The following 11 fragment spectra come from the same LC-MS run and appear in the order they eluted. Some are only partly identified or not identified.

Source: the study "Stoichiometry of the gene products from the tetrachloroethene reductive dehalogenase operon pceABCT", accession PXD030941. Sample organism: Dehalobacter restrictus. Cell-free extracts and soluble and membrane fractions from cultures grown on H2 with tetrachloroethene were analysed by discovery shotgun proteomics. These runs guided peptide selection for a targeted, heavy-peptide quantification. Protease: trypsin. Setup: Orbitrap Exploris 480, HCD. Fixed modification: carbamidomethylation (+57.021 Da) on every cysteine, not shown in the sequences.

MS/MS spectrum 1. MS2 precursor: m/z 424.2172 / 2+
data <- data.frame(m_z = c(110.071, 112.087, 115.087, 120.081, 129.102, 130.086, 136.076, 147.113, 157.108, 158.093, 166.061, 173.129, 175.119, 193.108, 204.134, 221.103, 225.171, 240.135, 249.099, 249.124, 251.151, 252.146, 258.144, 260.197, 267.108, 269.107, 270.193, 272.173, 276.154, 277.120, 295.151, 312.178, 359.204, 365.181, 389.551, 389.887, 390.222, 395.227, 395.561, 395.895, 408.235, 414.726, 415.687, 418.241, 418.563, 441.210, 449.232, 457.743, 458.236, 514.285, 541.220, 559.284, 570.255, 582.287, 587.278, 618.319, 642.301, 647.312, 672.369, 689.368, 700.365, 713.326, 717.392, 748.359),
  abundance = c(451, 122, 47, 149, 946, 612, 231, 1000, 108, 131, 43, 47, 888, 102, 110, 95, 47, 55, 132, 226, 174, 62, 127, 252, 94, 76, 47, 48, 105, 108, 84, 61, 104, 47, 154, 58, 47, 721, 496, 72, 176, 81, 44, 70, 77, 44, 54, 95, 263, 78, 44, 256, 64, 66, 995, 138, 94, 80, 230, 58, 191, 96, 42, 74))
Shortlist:
1) VTNDVGSR | likely, 70%
Fragment ions:
y1	175.119
y4	418.241
y6	647.312
y7	748.359
y1-H2O	157.108
y1-NH3	158.093
a2	173.129
immonium R-NH3	112.087

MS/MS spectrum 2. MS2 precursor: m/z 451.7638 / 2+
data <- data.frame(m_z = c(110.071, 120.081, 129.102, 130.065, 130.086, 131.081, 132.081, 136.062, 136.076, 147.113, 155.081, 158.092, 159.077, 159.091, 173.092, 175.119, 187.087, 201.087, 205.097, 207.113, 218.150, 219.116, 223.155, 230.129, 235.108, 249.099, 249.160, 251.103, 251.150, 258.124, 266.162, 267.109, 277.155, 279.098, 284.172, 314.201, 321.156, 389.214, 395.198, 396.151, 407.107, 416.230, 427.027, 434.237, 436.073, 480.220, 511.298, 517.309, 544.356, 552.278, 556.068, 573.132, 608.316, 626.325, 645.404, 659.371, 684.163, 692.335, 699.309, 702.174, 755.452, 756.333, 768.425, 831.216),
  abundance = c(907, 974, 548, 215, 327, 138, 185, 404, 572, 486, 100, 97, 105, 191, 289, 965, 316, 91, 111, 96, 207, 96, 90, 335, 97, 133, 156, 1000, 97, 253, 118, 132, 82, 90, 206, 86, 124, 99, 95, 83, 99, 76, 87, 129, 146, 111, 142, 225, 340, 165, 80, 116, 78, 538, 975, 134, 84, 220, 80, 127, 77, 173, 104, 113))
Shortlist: none found

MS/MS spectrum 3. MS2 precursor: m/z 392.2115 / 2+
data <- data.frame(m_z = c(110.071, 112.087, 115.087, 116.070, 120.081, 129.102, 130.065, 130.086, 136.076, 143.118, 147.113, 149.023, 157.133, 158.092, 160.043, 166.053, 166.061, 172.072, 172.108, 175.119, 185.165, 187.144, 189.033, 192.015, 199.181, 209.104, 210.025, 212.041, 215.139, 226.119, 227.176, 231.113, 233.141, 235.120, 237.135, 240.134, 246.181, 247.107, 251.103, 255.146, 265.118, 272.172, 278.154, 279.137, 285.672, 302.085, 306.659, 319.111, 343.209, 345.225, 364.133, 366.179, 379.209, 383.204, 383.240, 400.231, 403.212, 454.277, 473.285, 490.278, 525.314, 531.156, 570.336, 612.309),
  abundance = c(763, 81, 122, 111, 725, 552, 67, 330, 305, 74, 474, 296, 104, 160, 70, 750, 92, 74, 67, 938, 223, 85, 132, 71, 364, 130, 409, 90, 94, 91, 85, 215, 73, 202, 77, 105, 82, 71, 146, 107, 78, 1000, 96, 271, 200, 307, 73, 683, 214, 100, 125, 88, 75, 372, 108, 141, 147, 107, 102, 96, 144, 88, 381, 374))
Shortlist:
1) [Gln->pyro-Glu]-QFAAHVK | likely, 80%
Fragment ions:
y1	147.113
y2	246.181
y3	383.240
y4	454.277
y5	525.314
y1-H2O	129.102
y1-NH3	130.086
a2	231.113
parent-H2O++	383.204
internal-AAHV	379.209
immonium H	110.071
immonium F	120.081

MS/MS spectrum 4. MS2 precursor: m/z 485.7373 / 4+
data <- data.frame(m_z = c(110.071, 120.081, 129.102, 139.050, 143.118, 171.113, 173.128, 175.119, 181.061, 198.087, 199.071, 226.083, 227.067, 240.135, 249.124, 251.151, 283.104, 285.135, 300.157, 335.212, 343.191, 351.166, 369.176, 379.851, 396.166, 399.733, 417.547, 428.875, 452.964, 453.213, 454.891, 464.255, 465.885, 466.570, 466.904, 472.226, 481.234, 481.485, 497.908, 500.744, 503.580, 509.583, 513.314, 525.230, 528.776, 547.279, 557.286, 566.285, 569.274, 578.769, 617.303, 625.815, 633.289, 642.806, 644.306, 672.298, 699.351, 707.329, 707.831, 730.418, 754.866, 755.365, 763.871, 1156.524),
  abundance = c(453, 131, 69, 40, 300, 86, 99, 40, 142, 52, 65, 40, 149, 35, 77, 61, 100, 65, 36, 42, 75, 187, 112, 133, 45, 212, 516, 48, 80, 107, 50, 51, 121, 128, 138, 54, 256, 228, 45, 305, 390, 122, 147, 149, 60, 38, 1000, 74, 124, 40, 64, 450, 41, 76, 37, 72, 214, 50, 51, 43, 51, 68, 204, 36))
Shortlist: unknown

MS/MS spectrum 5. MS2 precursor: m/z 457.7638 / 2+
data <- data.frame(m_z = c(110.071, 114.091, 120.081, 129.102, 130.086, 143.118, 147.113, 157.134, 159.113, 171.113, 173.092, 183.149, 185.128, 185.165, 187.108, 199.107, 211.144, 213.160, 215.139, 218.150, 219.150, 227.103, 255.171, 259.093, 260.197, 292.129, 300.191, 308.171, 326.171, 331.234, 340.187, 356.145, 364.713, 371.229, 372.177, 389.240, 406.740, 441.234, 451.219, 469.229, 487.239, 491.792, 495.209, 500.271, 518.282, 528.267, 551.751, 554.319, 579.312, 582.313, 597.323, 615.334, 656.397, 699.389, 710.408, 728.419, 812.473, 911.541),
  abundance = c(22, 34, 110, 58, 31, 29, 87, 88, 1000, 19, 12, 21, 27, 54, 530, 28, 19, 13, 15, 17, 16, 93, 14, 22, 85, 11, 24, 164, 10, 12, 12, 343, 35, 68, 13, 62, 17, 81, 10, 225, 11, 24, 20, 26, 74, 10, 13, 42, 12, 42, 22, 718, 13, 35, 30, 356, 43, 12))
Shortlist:
1) SVLPEEIK | near certain, 98%
Formula: C41H71N9O14
Mass error: +1.1 ppm
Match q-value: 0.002
Protein's organism: Dehalobacter restrictus
Fragment ions:
y1	147.113
y2	260.197
y3	389.240
y4	518.282
y5	615.334
y5++	308.171
y6	728.419
y6++	364.713
b2	187.108
b3	300.191
y1-H2O	129.102
y1-NH3	130.086
y3-H2O	371.229
y4-H2O	500.271
y5-H2O	597.323
y6-H2O	710.408
a2	159.113
internal-LP-CO	183.149
internal-VL-CO	185.165
internal-PE-CO	199.107
internal-LP	211.144
internal-VL	213.160
internal-PE	227.103
internal-EE	259.093
internal-LPE	340.187
internal-PEE	356.145
internal-EEI	372.177
internal-LPEE	469.229

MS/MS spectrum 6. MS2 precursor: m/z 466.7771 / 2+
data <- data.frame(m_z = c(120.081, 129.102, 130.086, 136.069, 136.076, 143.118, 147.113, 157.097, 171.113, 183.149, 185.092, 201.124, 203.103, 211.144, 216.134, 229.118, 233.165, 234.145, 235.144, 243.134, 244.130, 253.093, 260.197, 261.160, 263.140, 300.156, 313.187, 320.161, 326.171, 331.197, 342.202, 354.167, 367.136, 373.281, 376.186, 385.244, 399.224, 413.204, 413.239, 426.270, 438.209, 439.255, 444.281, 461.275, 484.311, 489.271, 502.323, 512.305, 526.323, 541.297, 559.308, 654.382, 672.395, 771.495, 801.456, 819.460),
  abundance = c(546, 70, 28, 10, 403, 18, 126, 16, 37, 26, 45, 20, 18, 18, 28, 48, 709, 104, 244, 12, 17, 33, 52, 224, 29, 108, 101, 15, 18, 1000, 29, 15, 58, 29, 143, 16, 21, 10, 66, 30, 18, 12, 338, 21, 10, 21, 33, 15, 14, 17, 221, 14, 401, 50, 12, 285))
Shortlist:
1) IFIDLPSK | near certain, 99%
Formula: C45H73N9O12
Mass error: +1.9 ppm
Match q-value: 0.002
Protein's organism: Dehalobacter restrictus
Fragment ions:
y1	147.113
y2	234.145
y3	331.197
y4	444.281
y5	559.308
y6	672.395
y7	819.460
b2	261.160
b4	489.271
y1-H2O	129.102
y1-NH3	130.086
y2-H2O	216.134
y3-H2O	313.187
y4-H2O	426.270
y5-H2O	541.297
y6-H2O	654.382
y7-H2O	801.456
a2	233.165
a4	461.275
internal-PS-CO	157.097
internal-LP-CO	183.149
internal-PS	185.092
internal-ID-CO	201.124
internal-LP	211.144
internal-ID	229.118
internal-DLP	326.171
internal-IDL	342.202
internal-FID	376.186
internal-DLPS	413.204
internal-IDLP	439.255
immonium F	120.081

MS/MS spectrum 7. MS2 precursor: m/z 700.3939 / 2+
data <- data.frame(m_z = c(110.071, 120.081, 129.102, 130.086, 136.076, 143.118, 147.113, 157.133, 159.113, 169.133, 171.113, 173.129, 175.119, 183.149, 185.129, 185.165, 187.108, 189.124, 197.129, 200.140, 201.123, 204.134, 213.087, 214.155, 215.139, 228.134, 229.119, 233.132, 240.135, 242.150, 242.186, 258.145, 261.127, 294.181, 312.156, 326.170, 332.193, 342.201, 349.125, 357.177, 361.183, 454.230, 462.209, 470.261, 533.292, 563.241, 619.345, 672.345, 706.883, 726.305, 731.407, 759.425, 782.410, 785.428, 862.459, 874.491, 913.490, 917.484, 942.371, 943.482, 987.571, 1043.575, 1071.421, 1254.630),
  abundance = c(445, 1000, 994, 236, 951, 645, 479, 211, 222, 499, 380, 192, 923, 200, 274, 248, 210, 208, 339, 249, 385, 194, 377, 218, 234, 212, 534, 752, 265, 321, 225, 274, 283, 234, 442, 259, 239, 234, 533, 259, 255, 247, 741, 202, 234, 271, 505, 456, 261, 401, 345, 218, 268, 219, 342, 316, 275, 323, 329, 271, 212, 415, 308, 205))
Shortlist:
1) AVSVGQVEQLIEK | very likely, 85%
Formula: C61H106N16O21
Mass error: +1.0 ppm
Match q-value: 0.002
Protein's organism: Dehalobacter restrictus
Fragment ions:
y1	147.113
y6	759.425
y9	1043.575
b2	171.113
b3	258.145
y1-H2O	129.102
y1-NH3	130.086
b3-H2O	240.135
a2	143.118

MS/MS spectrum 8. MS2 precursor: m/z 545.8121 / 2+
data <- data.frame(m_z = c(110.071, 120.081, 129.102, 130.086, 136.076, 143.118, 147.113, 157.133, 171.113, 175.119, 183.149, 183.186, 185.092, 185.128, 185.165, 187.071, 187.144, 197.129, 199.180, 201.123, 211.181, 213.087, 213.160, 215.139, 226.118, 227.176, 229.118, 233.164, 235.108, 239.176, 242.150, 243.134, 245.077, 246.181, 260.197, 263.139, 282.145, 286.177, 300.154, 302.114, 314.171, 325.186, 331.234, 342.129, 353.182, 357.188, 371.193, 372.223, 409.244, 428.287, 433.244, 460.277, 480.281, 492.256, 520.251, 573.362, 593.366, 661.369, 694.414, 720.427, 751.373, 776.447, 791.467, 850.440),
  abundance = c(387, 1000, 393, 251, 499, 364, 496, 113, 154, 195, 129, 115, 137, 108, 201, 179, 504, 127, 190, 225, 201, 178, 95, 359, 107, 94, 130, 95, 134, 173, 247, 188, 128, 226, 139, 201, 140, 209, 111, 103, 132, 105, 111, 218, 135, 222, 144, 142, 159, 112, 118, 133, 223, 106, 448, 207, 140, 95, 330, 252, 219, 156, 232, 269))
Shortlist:
1) EGLAFIEALK | near certain, 99%
Formula: C51H83N11O15
Mass error: +2.4 ppm
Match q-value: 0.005
Protein's organism: Dehalobacter restrictus
Fragment ions:
y1	147.113
y2	260.197
y3	331.234
y4	460.277
y5	573.362
y6	720.427
y7	791.467
b2	187.071
b3	300.154
b4	371.193
y1-H2O	129.102
y1-NH3	130.086
b3-H2O	282.145
b4-H2O	353.182
internal-IEA	314.171
immonium F	120.081
Likely interfering peptide: AGIIEPDEITLAYVK/3 at m/z 544.64, with b3 242.150, y2 246.181, y3 409.244, y4 480.281, y5 593.366, y6 694.414

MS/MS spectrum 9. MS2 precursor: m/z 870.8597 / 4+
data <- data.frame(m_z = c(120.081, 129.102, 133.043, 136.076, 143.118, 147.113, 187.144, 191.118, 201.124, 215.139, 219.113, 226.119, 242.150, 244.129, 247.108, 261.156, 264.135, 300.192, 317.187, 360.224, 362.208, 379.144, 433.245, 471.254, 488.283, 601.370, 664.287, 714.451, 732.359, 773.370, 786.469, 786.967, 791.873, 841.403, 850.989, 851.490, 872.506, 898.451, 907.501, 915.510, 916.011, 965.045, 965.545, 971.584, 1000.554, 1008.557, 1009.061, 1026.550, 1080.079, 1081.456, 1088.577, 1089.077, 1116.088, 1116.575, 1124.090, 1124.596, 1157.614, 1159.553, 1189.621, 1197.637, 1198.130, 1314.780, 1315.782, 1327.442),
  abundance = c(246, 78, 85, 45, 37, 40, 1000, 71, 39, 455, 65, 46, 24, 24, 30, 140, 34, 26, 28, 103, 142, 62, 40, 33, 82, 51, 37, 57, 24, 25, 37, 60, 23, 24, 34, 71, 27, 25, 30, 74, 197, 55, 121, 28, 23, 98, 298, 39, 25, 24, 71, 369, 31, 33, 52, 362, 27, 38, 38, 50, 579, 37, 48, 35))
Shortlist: no confident match
Several fragments fit a peptide of similar m/z: TIFACSVEETRPVFTGVLLQVNK/3 at m/z 870.13, with y1 147.113, b2 215.139, y2 261.156, y3 360.224, b3 362.208, b4 433.245, y4 488.283, y5 601.370, y6 714.451, y9 971.584, y12 1314.780

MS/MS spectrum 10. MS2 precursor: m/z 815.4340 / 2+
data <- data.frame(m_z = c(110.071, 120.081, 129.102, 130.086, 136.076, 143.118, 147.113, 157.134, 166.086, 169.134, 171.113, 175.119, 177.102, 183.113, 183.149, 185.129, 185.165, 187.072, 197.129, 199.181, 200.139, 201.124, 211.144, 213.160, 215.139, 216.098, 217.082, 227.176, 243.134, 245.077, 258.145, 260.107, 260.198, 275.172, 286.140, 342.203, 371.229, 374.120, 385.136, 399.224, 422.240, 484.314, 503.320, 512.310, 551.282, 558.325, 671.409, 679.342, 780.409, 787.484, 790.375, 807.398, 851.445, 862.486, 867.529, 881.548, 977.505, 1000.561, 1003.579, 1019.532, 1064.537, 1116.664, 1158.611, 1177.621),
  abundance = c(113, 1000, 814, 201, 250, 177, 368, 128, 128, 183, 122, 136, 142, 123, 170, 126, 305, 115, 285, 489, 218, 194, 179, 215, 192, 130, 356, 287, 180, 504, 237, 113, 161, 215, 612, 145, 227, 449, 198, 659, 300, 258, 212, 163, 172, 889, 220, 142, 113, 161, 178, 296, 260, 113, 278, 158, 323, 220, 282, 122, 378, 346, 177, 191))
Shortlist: none found

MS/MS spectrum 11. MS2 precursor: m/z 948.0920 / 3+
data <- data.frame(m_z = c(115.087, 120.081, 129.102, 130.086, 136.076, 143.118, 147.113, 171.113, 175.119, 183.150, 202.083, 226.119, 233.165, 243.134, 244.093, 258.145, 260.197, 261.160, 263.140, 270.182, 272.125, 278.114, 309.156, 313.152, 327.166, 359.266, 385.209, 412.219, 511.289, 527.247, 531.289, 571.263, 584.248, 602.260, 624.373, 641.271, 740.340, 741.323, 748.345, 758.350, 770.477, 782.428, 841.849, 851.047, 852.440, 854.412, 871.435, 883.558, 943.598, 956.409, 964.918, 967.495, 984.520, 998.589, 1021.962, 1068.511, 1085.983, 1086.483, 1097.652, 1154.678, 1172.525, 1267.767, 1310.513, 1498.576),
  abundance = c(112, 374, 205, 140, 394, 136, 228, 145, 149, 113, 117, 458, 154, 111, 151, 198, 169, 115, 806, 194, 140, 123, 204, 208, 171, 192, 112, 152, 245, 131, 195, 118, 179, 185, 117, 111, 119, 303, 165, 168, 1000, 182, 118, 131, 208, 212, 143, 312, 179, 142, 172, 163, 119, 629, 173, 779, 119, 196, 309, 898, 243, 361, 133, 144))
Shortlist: no peptide assigned
Several fragments fit a peptide of similar m/z: ENMNLGVLLYNSEVIGVDLPNTVVLK/3 at m/z 948.51, with y1 147.113, b2 244.093, y2 260.197, y3 359.266, b5 602.260, b7 758.350, y7 770.477, b8 871.435, y8 883.558, b9 984.520, y9 998.589, y10 1097.652, y11 1154.678, y12 1267.767